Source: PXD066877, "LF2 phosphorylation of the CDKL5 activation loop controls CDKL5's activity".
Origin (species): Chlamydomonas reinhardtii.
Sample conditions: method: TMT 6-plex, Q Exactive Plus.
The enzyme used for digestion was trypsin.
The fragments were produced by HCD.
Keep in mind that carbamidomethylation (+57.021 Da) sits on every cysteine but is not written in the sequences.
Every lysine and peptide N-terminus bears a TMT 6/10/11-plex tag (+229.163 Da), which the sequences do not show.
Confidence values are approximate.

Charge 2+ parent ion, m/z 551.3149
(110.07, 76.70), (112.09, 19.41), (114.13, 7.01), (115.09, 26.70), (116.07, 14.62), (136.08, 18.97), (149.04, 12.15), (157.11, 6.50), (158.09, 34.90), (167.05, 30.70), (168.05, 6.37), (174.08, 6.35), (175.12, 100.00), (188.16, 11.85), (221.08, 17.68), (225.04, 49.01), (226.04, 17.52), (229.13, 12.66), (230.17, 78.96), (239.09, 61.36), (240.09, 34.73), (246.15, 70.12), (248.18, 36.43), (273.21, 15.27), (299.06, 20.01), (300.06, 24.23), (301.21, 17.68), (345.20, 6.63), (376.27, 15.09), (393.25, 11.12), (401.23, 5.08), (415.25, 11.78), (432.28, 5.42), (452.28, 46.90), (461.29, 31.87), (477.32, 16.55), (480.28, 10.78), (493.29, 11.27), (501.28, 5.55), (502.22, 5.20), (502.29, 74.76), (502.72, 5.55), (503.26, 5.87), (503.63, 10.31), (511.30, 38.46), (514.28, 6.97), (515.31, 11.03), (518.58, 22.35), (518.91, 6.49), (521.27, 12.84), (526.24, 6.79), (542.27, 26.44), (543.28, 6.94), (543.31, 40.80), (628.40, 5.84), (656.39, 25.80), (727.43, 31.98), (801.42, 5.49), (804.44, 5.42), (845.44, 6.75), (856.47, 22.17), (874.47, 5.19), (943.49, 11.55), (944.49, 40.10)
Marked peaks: y(1) +R (175.12) | y(2) +A (246.15) | y(7) (801.42) | b(1) +A (301.21) | b(2) +N (415.25) | b(3) +Q (543.31) | b(4) +L (656.39) | b(5) +A (727.43) | b(6) +E (856.47) | y(1)-18 (157.11) | y(1)-17 (158.09) | y(2)-17 (229.13) | a(1) (273.21) | a(3) (515.31) | a(4) (628.40) | immonium R-17 (112.09) | cleaved tag (230.17)
Candidate: ANQLAEAR
Certainty: 99%
Monoisotopic mass: 1100.6141 Da; Error: +1.0 ppm; Intensity explained: 35%; Backbone bonds with an ion: 7 of 7